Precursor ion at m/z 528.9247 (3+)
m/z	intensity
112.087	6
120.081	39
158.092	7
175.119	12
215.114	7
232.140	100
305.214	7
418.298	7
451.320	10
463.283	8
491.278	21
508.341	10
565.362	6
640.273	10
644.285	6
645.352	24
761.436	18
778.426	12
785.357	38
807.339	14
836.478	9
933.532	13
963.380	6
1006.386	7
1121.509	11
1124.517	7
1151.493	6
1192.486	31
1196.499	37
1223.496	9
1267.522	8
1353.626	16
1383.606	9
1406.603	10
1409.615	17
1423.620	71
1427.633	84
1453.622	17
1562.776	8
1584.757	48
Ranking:
1. [+304.2071]-GTVTDFSGFDGR, carrying a sodium ion in place of a proton (+21.982 Da) at an undetermined site, low
Observed mass: 1583.752 Da
Fragment annotation: 112.087 [immonium R-NH3], 120.081 [immonium F], 158.092 [y(1)-NH3], 175.119 [y(1)], 215.114 [y(2)-NH3], 232.140 [y(2)], 305.214 [intact tag], 463.283 [b(2)], 785.357 [y(7)], 1006.386 [y(9)-NH3], 1353.626 [b(10)], 1584.757 [parent]

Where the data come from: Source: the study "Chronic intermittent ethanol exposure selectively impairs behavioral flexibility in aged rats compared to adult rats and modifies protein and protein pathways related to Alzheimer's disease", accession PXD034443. Taxon: Rattus norvegicus. Sample details: material: hippocampus; time: aged (70 weeks old at start); tmt mix: ethanol gavage and water gavage rats; fraction: 21. Cleavage enzyme: trypsin. Spectrometer: Q Exactive HF.